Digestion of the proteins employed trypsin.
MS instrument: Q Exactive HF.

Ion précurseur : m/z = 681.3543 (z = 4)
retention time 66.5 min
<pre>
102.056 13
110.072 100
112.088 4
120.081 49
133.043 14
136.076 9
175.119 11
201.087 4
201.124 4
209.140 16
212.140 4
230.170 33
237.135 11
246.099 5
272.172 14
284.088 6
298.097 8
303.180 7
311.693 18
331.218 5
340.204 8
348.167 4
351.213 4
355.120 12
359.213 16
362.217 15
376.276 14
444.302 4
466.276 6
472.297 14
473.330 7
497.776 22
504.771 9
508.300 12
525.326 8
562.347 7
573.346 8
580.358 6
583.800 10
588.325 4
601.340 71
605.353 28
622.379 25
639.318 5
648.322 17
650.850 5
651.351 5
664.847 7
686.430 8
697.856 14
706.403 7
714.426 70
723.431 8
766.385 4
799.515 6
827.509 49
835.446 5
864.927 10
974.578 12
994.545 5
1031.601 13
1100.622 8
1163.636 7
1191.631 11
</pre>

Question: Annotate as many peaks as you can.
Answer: immonium E (102.056), immonium H (110.072), immonium R-NH3 (112.088), immonium F (120.081), immonium C(cam) (133.043), y1 (175.119), int. AE (201.087), int. HV-CO (209.140), intact tag (230.170), int. HV (237.135), y2 (272.172), int. C[Carbamidomethyl]H (298.097), y5-NH3^2 (303.180), y5^2 (311.693), a1 (331.218), int. PPR (351.213), int. GC[Carbamidomethyl]H (355.120), b1 (359.213), y6^2 (362.217), a2 (444.302), b2 (472.297), y9^2 (497.776), y4-NH3 (508.300), y4 (525.326), a3 (573.346), y11^2 (583.800), b3 (601.340), y5-NH3 (605.353), y5 (622.379), y12-H2O^2 (639.318), y12^2 (648.322), b9^2 (664.847), a4 (686.430), y13^2 (697.856), y6-NH3 (706.403), b4 (714.426), y6 (723.431), y14^2 (766.385), a5 (799.515), b5 (827.509), y7-NH3 (835.446), b13^2 (864.927), b6 (974.578), y9 (994.545), b7 (1031.601), a8 (1163.636), b8 (1191.631)

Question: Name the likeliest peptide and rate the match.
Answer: [TMT6plex]-ELELLFGC[Carbamidomethyl]HVEGDAAETPPRPR
Certainty: 99%

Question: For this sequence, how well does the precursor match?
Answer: The theoretical m/z is 681.3510, which gives an error of +4.9 ppm.

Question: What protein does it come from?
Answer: Dual specificity mitogen-activated protein kinase kinase 1 (Map2k1, P31938), residues 270 to 291.

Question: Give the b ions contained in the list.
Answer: b1, b2, b3, b4, b5, b6, b7, b8, b9 and b13.

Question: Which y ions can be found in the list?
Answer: y1, y2, y4, y5, y6, y9, y11, y12, y13 and y14.